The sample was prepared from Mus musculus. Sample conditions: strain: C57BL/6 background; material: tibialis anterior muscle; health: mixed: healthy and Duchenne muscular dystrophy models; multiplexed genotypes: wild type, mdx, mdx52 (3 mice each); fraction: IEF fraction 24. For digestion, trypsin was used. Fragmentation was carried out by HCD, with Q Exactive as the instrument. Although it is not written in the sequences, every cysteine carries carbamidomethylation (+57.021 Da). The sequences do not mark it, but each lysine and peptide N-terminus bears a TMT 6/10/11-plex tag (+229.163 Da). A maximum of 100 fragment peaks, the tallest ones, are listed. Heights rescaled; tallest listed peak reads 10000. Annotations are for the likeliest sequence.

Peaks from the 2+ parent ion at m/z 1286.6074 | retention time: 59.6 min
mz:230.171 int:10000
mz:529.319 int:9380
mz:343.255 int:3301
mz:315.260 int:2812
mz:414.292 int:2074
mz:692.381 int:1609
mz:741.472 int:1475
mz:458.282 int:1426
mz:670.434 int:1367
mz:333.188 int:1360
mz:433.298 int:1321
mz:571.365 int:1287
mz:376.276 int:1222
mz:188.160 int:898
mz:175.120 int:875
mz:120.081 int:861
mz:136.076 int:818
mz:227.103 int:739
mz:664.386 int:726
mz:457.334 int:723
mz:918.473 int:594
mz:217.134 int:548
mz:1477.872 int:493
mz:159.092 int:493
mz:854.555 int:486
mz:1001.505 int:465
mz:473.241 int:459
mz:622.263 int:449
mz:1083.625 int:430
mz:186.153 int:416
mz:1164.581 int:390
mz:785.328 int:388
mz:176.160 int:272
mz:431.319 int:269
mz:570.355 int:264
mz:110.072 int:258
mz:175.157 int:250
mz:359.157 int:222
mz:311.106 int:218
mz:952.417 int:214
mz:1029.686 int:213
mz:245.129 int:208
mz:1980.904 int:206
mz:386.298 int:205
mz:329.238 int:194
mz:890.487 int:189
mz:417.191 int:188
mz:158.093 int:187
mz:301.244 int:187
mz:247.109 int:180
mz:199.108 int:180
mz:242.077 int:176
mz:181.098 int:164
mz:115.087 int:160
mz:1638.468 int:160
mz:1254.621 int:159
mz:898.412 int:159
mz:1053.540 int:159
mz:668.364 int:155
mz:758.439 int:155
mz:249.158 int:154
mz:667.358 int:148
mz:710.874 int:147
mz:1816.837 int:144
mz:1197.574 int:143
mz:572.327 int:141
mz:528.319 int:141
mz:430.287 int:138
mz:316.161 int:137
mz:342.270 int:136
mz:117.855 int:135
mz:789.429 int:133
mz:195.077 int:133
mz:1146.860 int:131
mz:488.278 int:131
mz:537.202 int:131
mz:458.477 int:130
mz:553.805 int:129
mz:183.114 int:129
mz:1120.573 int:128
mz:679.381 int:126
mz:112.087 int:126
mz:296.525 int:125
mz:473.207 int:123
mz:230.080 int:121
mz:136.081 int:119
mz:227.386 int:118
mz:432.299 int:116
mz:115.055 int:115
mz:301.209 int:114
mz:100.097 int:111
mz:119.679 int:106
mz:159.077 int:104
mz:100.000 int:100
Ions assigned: y1 +R = 175.120; y3 +GT = 333.188; y5 +CE = 622.263; y6 +Y = 785.328; y7 +L = 898.412; b1 +L = 343.255; b2 +A = 414.292; b3 +D = 529.319; b4 +Y = 692.381; b5 +P = 789.429; b6 +E = 918.473; y1-NH3 = 158.093; y3-NH3 = 316.161; y14-CH4SO = 1816.837; b8-CH4SO = 1164.581; a1 = 315.260; a2 = 386.298; a4 = 664.386; a6 = 890.487; internal GT = 159.077; internal PE-CO = 199.108; internal PE = 227.103; internal YM(+15.99) = 311.106; internal PEYM(+15.99) = 537.202; imm. R-NH3 = 112.087; imm. F = 120.081; imm. Y = 136.076; imm. W = 159.092; intact tag = 230.171
Likeliest peptide: LADYPEYM(+15.99)WFLLYCEGTR
Conf.: confident, 98%
Elemental formula: C117[13C]4H171N24[15N]O33S2 | Precursor mass error: -0.6 ppm | Backbone bonds with an ion: 11 of 17 | Protein: 1-acyl-sn-glycerol-3-phosphate acyltransferase gamma (Agpat3, Q9D517) | Protein's organism: Mus musculus | Measured neutral mass: 2571.200 Da | Order not fixed by the main ion series: Y7-L11, C14-E15, G16-T17